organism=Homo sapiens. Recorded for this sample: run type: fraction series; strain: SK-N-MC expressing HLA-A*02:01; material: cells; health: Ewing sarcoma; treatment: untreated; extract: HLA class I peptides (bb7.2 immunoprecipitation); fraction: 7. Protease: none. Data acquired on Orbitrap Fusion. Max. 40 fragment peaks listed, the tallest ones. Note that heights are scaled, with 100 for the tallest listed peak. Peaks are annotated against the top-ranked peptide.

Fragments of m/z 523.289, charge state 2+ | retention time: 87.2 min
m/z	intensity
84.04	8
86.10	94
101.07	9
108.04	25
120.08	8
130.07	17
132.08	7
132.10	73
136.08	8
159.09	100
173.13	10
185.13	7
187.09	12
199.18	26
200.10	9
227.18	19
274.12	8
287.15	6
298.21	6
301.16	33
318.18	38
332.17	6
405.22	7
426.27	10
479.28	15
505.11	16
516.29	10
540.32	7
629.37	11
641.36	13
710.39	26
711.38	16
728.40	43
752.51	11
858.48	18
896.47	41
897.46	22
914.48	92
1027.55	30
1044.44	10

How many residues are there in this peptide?
Residue count: 9.

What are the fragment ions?
132.10 (y1) | 318.18 (y2) | 405.22 (y3) | 227.18 (b2) | 298.21 (b3) | 426.27 (b4) | 540.32 (b5) | 641.36 (b6) | 728.40 (b7) | 914.48 (b8) | 710.39 (b7-18) | 711.38 (b7-17) | 896.47 (b8-18) | 897.46 (b8-17) | 199.18 (a2) | 185.13 (int LA) | 200.10 (int AQ) | 274.12 (int SW) | 84.04 (immonium Q-17) | 86.10 (immonium L/I) | 101.07 (immonium Q) | 159.09 (immonium W)

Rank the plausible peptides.
LLAQNTSWL [99%]
Likely interfering peptide: AM(+15.99)LALLTQVA, 2+, precursor 523.80. Ions: 332.17 (b3) | 516.29 (b5) | 629.37 (b6) | 858.48 (b8)